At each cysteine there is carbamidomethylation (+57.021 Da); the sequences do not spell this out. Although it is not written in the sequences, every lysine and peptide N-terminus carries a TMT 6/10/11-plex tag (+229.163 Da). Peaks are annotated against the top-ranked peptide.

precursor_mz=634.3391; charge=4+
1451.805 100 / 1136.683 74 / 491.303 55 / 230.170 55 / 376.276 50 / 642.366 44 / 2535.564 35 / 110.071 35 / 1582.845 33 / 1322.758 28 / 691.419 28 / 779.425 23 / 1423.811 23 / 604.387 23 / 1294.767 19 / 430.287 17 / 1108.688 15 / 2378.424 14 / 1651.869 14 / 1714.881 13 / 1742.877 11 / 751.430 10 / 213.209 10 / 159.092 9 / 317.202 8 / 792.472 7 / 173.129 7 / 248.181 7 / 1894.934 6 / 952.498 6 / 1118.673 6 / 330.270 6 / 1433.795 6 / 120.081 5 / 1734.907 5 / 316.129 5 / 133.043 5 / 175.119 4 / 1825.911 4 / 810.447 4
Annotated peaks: 376.276 y1, 491.303 y2, 604.387 y3, 691.419 y4, 792.472 y5, 952.498 y6, 317.202 b1, 430.287 b2, 642.366 b4, 779.425 b5, 1136.683 b6, 1322.758 b7, 1451.805 b8, 1582.845 b9, 1742.877 b10, 1118.673 b6-H2O, 1433.795 b8-H2O, 1825.911 b11-H2O, 751.430 a5, 1108.688 a6, 1294.767 a7, 1423.811 a8, 1714.881 a10, 316.129 internal-WE, 810.447 internal-HKWE, 110.071 imm H, 133.043 imm C(cam), 159.092 imm W, 230.170 whole tag
Rank 1: SLPDHKWEMCTSIDK [0.99]
Modifications: only the fixed ones | Elemental formula: C103[13C]12H183N24[15N]3O32S2 | Calculated monoisotopic mass: 2533.3278 Da | Precursor mass error: -0.2 ppm | Explained intensity: 86% | Bond coverage: 13 of 14 | Protein match: Tissue alpha-L-fucosidase (FUCA1, P04066) | Measured neutral mass: 2533.327 Da | Cleavage: one end was not made by the enzyme

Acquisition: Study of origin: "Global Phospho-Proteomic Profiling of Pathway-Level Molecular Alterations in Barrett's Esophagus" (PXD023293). Species sampled: Homo sapiens. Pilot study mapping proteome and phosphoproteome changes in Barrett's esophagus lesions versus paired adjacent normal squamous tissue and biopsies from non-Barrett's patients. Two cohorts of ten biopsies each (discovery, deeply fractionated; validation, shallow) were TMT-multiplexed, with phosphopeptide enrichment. Conditions of this sample: material: esophageal biopsy; multiplexed: Barrett's esophagus, paired adjacent normal and non-Barrett's control biopsies. Protease: trypsin. Data were collected on Q Exactive HF-X. Peaks come from MaxQuant's processed lists, in which most multiply charged fragments are given as 1+.